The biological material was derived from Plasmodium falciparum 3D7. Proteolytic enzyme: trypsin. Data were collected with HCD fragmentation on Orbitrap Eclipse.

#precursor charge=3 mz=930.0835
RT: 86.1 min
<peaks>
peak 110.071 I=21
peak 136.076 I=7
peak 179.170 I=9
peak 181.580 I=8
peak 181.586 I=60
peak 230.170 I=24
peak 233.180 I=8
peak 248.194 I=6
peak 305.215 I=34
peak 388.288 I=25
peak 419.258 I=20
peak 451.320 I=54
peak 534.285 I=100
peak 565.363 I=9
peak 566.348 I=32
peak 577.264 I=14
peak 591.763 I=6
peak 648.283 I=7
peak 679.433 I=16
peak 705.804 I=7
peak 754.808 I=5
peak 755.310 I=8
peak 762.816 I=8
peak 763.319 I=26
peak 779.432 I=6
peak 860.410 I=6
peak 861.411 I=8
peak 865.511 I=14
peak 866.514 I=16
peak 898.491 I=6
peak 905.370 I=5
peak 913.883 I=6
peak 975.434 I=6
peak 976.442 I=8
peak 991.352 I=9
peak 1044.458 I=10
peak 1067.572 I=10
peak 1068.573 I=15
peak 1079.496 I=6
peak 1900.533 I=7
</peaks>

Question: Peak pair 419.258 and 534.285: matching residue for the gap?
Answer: The spacing comes out at 115.027. That corresponds to aspartate (D), residue mass 115.027.

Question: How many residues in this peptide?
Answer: 18 residues long.

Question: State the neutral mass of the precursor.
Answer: 2787.229 Da. Working: subtract the proton mass 1.00728 from the m/z, then multiply by 3.

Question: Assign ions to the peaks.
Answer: y1 (451.32), y2 (566.35), y3 (679.43), y4 (865.51), y6 (1067.57), b1 (419.26), b2 (534.29), b5 (860.41), b6 (975.43), b7-H3PO4 (1044.46), b9-H3PO4++ (648.28), b11-H3PO4++ (762.82), Imm-H (110.07), tag ion (305.22)

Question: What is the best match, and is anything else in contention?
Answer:
  [TMTpro]-NDPNDDS[Phospho]HNNDVSDWIDK[TMTpro] (prob. 99%)

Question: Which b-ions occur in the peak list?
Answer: b1, b2, b5 and b6.

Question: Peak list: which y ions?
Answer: y1, y2, y3, y4 and y6.

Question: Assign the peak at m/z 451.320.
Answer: It is y1 at m/z 451.320: the last residue (K), charge 1+.

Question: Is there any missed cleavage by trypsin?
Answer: Zero.